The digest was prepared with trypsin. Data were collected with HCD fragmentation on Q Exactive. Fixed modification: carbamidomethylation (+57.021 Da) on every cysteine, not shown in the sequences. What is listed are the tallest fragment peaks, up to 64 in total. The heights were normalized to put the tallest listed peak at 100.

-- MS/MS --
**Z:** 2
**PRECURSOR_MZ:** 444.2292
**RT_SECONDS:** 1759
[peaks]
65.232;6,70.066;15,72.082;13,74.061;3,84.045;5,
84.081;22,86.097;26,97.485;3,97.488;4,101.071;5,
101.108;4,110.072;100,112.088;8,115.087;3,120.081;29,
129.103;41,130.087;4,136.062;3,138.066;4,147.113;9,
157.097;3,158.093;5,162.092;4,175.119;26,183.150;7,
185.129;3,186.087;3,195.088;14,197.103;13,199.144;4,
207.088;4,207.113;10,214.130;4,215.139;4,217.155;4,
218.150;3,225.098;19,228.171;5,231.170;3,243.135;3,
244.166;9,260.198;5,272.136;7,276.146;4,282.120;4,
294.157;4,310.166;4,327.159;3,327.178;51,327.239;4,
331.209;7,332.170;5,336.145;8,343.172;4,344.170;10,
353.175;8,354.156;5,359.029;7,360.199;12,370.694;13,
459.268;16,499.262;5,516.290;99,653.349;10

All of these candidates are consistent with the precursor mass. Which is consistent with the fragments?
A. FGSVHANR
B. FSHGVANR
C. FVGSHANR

The peptide is FSHGVANR (B). Matched b and y ions stand at 3 for A, 7 for B and 3 for C.

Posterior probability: 0.99
Peak labels:
y1: 175.119
y3: 360.199
y4: 459.268
y5: 516.290
y6: 653.349
y6^2: 327.178
y7^2: 370.694
y1-NH3: 158.093
y2-NH3: 272.136
y3-NH3: 343.172
y5-NH3: 499.262
b3-H2O: 354.156
a2: 207.113
a3: 344.170
int(GV-CO): 129.103
int(GV): 157.097
int(AN): 186.087
int(HG): 195.088
int(SH-CO): 197.103
int(SH-H2O): 207.088
int(SH): 225.098
int(SHG): 282.120
int(HGV): 294.157
imm(V): 72.082
imm(H): 110.072
imm(R-NH3): 112.088
imm(F): 120.081